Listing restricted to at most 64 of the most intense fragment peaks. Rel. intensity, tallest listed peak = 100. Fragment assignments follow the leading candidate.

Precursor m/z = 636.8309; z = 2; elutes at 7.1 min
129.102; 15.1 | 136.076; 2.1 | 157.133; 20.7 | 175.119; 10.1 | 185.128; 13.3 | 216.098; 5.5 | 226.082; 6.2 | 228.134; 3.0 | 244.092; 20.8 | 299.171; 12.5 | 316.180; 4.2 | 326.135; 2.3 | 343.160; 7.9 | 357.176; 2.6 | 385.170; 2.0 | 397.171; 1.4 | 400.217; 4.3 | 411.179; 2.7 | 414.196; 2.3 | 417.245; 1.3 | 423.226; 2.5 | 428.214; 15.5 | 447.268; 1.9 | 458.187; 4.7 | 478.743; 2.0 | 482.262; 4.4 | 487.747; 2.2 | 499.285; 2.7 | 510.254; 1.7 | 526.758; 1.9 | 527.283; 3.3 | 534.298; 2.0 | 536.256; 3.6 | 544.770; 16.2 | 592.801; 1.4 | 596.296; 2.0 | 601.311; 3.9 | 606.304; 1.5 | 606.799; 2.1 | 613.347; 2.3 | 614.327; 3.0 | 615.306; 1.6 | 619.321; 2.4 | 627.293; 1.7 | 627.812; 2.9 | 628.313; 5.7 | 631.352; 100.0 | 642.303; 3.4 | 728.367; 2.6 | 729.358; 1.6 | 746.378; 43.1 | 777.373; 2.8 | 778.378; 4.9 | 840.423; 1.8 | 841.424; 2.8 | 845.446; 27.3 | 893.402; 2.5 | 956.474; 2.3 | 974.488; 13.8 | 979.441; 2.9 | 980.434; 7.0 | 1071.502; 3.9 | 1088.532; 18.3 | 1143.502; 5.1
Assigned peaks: 175.119 [y1] | 447.268 [y4] | 534.298 [y5] | 631.352 [y6] | 316.180 [y6++] | 746.378 [y7] | 845.446 [y8] | 423.226 [y8++] | 974.488 [y9] | 487.747 [y9++] | 1088.532 [y10] | 544.770 [y10++] | 601.311 [y11++] | 185.128 [b2] | 299.171 [b3] | 428.214 [b4] | 527.283 [b5] | 642.303 [b6] | 613.347 [y6-H2O] | 614.327 [y6-NH3] | 728.367 [y7-H2O] | 729.358 [y7-NH3] | 956.474 [y9-H2O] | 478.743 [y9-H2O++] | 1071.502 [y10-NH3] | 536.256 [y10-NH3++] | 592.801 [y11-NH3++] | 510.254 [b5-NH3] | 157.133 [a2] | 400.217 [a4] | 499.285 [a5] | 628.313 [prec-NH3++] | 216.098 [NE-CO internal] | 226.082 [NE-H2O internal] | 228.134 [LN internal] | 244.092 [NE internal] | 343.160 [NEV internal] | 357.176 [LNE internal] | 458.187 [NEVD internal]
Proposed peptide: ALNEVDPSGSKR 99%
PTMs: none
Monoisotopic mass: 1271.6470 Da
Precursor error: +0.2 ppm
Share of listed intensity explained: 83%
Bond coverage: 9 of 11
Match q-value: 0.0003
Precursor neutral mass: 1271.647 Da

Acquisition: Digestion enzyme: trypsin. Frag. method: HCD.